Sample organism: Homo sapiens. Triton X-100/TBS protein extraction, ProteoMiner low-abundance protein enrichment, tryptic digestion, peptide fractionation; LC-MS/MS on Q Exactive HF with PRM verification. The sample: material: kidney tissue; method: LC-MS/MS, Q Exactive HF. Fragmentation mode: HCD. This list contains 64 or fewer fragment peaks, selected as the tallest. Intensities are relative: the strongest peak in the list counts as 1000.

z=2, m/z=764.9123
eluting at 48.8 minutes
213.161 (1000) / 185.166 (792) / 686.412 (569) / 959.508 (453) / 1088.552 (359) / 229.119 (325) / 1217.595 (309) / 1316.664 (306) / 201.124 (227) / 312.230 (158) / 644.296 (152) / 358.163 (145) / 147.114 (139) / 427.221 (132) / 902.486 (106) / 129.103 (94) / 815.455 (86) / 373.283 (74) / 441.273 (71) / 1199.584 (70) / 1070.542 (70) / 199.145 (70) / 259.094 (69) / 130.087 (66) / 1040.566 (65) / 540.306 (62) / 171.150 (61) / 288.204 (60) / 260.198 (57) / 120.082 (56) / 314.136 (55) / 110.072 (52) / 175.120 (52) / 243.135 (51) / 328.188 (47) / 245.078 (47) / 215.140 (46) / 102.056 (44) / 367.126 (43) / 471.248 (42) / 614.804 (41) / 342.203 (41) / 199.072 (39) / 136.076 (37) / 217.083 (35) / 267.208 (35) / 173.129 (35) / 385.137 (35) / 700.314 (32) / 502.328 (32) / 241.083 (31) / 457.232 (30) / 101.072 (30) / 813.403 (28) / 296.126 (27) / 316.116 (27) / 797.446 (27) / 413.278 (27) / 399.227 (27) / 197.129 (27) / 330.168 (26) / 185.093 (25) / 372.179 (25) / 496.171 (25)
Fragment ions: 213.161: b2 | 185.166: a2 | 686.412: y6 | 959.508: y9 | 1088.552: y10 | 229.119: int. VE | 1217.595: y11 | 1316.664: y12 | 201.124: int. VE-CO | 312.230: b3 | 358.163: int. VEE | 147.114: y1 | 427.221: int. PSEL | 902.486: y8 | 129.103: y1-H2O | 815.455: y7 | 373.283: y3 | 441.273: b4 | 1199.584: y11-H2O | 1070.542: y10-H2O | 199.145: int. VV | 259.094: int. EE | 130.087: y1-NH3 | 540.306: int. PSELI | 171.150: int. VV-CO | 260.198: y2 | 314.136: int. SEP | 243.135: int. EL | 328.188: int. VVE | 215.140: int. EL-CO | 102.056: immonium E | 471.248: y9-H2O²⁺ | 199.072: int. SE-H2O | 217.083: int. SE | 502.328: y4 | 241.083: int. EE-H2O | 457.232: int. VVEE | 296.126: int. SEP-H2O | 316.116: int. EEG | 797.446: y7-H2O | 413.278: a4 | 399.227: y7-H2O²⁺ | 330.168: int. SEL | 185.093: int. PS
Rank 1: IVVEEGSEPSELIK, probability 99%
Mods: none; Elemental formula: C67H113N15O25; Theoretical neutral mass: 1527.8032 Da; Error: +4.5 ppm; Backbone bonds with an ion: 11 of 13; Protein match: Scinderin (SCIN, Q9Y6U3); Position in protein: 209-222; Observed mass: 1527.810 Da